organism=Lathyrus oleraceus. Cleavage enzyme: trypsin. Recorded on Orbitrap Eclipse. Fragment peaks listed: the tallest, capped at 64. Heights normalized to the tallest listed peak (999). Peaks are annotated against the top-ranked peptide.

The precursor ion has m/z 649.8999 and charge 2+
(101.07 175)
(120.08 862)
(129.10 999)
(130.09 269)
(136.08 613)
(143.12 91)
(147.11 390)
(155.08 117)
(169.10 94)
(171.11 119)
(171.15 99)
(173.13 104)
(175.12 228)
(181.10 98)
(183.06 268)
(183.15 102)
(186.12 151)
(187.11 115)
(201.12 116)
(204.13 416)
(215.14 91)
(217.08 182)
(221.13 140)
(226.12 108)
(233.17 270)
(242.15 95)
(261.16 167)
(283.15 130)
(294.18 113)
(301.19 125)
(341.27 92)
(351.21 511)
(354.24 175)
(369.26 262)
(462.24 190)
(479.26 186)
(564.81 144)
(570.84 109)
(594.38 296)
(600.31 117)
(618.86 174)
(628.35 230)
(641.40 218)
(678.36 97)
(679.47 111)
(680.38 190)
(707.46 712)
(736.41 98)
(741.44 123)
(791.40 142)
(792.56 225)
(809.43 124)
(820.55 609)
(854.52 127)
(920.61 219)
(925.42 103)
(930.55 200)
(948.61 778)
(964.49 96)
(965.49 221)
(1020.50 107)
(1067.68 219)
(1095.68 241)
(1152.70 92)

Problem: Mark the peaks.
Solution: {"147.11": "y1 +K", "204.13": "y2 +G", "351.21": "y3 +F", "479.26": "y4 +Q", "930.55": "y8", "369.26": "b3 +RIV", "594.38": "b5 +PQ", "707.46": "b6 +L", "354.24": "b6^2+", "820.55": "b7 +I", "948.61": "b8 +Q", "1095.68": "b9 +F", "1152.70": "b10 +G", "129.10": "y1-H2O", "130.09": "y1-NH3", "186.12": "y2-H2O", "187.11": "y2-NH3", "462.24": "y4-NH3", "341.27": "a3", "679.47": "a6", "920.61": "a8", "1067.68": "a9", "641.40": "p-NH3^2+", "226.12": "internal PQ", "242.15": "internal QL", "101.07": "immonium Q", "120.08": "immonium F"}

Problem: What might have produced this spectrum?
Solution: RIVPQLIQFGK
Match confidence: very high

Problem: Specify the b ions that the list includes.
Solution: b3, b5, b6, b7, b8, b9 and b10.

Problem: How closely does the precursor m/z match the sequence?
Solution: By calculation the m/z is 649.9008, which means an error of -1.4 ppm.